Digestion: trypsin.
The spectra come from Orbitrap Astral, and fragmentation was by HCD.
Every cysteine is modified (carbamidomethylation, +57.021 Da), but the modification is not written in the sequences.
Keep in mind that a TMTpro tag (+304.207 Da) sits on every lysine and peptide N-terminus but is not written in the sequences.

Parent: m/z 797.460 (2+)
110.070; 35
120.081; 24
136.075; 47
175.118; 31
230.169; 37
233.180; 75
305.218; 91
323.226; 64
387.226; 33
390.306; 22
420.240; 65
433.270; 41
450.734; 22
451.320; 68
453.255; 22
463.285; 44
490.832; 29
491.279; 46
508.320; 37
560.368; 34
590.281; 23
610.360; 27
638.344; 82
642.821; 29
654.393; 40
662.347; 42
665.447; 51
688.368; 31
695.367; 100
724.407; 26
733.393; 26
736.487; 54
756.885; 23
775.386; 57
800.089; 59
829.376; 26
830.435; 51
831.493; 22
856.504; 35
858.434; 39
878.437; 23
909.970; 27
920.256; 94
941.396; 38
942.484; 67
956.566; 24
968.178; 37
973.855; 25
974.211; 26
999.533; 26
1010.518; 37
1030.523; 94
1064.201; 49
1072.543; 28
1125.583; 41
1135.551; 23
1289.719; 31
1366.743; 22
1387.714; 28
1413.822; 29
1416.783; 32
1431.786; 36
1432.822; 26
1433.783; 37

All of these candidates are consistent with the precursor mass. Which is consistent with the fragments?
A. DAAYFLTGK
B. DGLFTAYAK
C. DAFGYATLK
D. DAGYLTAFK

Candidate C, DAFGYATLK. Matched b and y ions stand at 3 for A, 3 for B, 10 for C and 3 for D.

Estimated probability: 99%
Assigned peaks:
* 120.081 = imm. F
* 136.075 = imm. Y
* 420.240 = b1
* 451.320 = y1
* 463.285 = a2
* 491.279 = b2
* 610.360 = a3
* 638.344 = b3
* 665.447 = y3
* 695.367 = b4
* 736.487 = y4
* 830.435 = a5
* 858.434 = b5
* 956.566 = y6
* 1030.523 = b7
* 1125.583 = b8-H2O